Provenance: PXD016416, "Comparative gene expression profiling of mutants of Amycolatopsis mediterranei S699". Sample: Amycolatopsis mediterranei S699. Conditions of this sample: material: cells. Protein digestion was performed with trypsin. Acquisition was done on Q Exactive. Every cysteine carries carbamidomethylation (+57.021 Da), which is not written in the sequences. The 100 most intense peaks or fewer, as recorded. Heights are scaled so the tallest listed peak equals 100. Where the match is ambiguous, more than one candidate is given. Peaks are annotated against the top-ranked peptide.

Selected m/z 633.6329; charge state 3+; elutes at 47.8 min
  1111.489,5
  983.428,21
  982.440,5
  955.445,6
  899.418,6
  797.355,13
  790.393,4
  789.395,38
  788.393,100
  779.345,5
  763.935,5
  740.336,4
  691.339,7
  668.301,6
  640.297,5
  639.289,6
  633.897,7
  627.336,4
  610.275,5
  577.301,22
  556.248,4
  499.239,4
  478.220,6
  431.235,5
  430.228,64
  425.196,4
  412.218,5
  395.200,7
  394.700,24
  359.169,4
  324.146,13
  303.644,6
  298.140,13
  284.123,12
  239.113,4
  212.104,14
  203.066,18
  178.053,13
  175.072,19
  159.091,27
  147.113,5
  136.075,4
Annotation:
- y1, 147.113
- y4, 430.228
- y5, 577.301
- y6, 691.339
- y7, 788.393
- y7^2, 394.700
- b2, 203.066
- b5, 639.289
- b6, 740.336
- b7, 797.355
- b8, 983.428
- b9, 1111.489
- b9^2, 556.248
- y4-H2O, 412.218
- y8-NH3, 899.418
- b3-H2O, 298.140
- b7-H2O, 779.345
- a2, 175.072
- a8, 955.445
- internal PN, 212.104
- internal HT, 239.113
- internal PGE, 284.123
- internal WH, 324.146
- internal PNF, 359.169
- internal WHT, 425.196
- immonium W, 159.091
- y7^2 iso1, 395.200
- y4 iso1, 431.235
- b5 iso1, 640.297
- y7 iso1, 789.395
- y7 iso2, 790.393
Best match: DSLWHTGWQPNFPGEK
ID confidence: near certain
Modifications: none
Monoisotopic mass: 1897.8747 Da
Share of listed intensity explained: 88%
Backbone bonds with an ion: 10 of 15
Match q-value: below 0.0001
From protein: Cytochrome bc1 complex Rieske iron-sulfur subunit (RAM_11215, A0A9R0NU92)
Protein positions: 202-217
Protein's organism: Amycolatopsis mediterranei
Neutral mass: 1897.877 Da